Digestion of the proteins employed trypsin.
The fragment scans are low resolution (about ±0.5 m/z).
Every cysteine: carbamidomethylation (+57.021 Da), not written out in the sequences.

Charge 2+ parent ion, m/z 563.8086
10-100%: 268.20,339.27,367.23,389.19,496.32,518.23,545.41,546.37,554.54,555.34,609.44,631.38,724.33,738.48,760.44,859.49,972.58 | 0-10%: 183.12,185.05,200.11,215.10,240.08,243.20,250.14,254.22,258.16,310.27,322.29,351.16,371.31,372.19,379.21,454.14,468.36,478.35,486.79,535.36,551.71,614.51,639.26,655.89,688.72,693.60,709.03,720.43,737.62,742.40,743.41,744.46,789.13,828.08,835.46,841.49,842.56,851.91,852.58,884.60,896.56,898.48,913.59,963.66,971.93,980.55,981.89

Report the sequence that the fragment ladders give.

The precursor sits at m/z 563.8086 with charge 2+, so the neutral mass is 1125.603 Da.

y series from the C-terminal end, starting value H2O + H+ (19.018):
y? 389.19: +370.17 = a gap (residues unknown)
y? 518.23: +129.04 = E
y? 631.38: +113.15 = L/I
y? 760.44: +129.06 = E
y? 859.49: +99.05 = V
y? 972.58: +113.09 = L/I
Difference between MH+ and the last y ion: 154.03 = a mass that would fit G + P

Take a proton (1.007) as the start and read the b series from the N-terminus:
b? 268.20: +267.19 = a gap (residues unknown)
b? 367.23: +99.03 = V
b? 496.32: +129.09 = E
b? 609.44: +113.12 = L/I
b? 738.48: +129.04 = E
b? 852.58: +114.10 = N
b? 980.55: +127.97 = K/Q
Going from the last b ion to the whole peptide (MH+ minus water): 128.05 = K/Q

These singly charged ions give only part of the sequence: (154.03 Da)LVELEN(K/Q)(K/Q). Mass does not tell L from I, so L stands for either.

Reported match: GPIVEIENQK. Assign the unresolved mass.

GP weighs 154.074, for the gap of 154.03.
Its calculated mass is 1125.603 Da, and the precursor gives 1125.603.

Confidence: very strong, 99%
Peak identities: 268.20 b3 | 339.27 a4 | 367.23 b4 | 371.31 y3-H2O | 372.19 y3-NH3 | 389.19 y3 | 468.36 a5 | 478.35 b5-H2O | 486.79 y8(2+) | 496.32 b5 | 518.23 y4 | 535.36 y9(2+) | 554.54 parent-H2O(2+) | 609.44 b6 | 631.38 y5 | 720.43 b7-H2O | 738.48 b7 | 742.40 y6-H2O | 760.44 y6 | 835.46 b8-NH3 | 842.56 y7-NH3 | 852.58 b8 | 859.49 y7 | 963.66 b9-NH3 | 972.58 y8 | 980.55 b9